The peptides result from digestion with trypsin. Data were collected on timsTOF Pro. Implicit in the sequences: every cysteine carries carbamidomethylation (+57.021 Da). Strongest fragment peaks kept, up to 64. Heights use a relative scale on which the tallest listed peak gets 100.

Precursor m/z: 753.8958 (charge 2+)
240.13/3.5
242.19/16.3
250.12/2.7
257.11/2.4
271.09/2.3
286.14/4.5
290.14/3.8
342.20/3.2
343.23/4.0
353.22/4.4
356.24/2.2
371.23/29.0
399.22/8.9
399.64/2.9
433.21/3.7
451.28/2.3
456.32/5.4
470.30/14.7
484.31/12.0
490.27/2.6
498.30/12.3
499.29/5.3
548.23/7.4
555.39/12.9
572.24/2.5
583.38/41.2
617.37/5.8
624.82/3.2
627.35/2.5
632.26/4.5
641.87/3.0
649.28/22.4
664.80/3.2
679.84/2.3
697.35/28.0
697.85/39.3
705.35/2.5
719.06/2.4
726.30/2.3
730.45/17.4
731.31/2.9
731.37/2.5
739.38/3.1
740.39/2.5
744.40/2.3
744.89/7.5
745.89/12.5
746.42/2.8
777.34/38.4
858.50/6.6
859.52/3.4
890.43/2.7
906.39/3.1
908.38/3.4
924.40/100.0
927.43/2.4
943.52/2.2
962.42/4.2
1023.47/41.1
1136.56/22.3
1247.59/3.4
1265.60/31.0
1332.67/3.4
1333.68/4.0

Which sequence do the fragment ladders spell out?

Precursor record: m/z 753.8958 | charge 2+ | neutral mass 1505.777 Da.

Starting from water plus a proton (19.018), the y series reads from the C-terminus:
y2 290.14: +271.12 = possibly D + R
y4 548.23: +258.09 = tentatively E + E
y5 649.28: +101.05 = T
y6 777.34: +128.06 = Q
y7 924.40: +147.06 = F
y8 1023.47: +99.07 = V
y9 1136.56: +113.09 = L/I
y10 1265.60: +129.04 = E
Last y ion to whole peptide (MH+): 241.18 = possibly K + L/I

b ions: N-terminus first, starting mass one proton (1.007):
b2 242.19: +241.18 = possibly K + L/I
b3 371.23: +129.04 = E
b4 484.31: +113.08 = L/I
b5 583.38: +99.07 = V
b6 730.45: +147.07 = F
b7 858.50: +128.05 = Q
b? 1332.67: +474.17 = an unassigned stretch
Subtracting water and the last b ion from MH+: 156.10 = R

Given the precursor mass, the b ion at 1332.67 and the y ion at 290.14 break bonds that are 115.02 apart: D

Combined: <241.18>ELVFQT<258.09>DR. These steps give only the mass of each gap. L stands for leucine or isoleucine, which have the same mass.

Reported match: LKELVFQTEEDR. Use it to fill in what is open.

LK accounts for the 241.18 gap (calc. 241.179).
EE accounts for the 258.09 gap (calc. 258.085).
Peptide mass: 1505.773 Da (calculated).

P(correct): 0.99
Labelled peaks:
* 290.14 = y2 +DR
* 548.23 = y4 +EE
* 649.28 = y5 +T
* 777.34 = y6 +Q
* 924.40 = y7 +F
* 1023.47 = y8 +V
* 1136.56 = y9 +L
* 1265.60 = y10 +E
* 697.35 = y11²⁺ +K
* 242.19 = b2 +LK
* 371.23 = b3 +E
* 484.31 = b4 +L
* 583.38 = b5 +V
* 730.45 = b6 +F
* 858.50 = b7 +Q
* 1332.67 = b11
* 632.26 = y5-NH3
* 906.39 = y7-H2O
* 1247.59 = y10-H2O
* 353.22 = b3-H2O
* 456.32 = a4
* 555.39 = a5
* 744.89 = prec-H2O²⁺
* 342.20 = internal-ELV
* 470.30 = internal-KELV
* 697.85 = y11²⁺ isotope
* 1333.68 = b11 isotope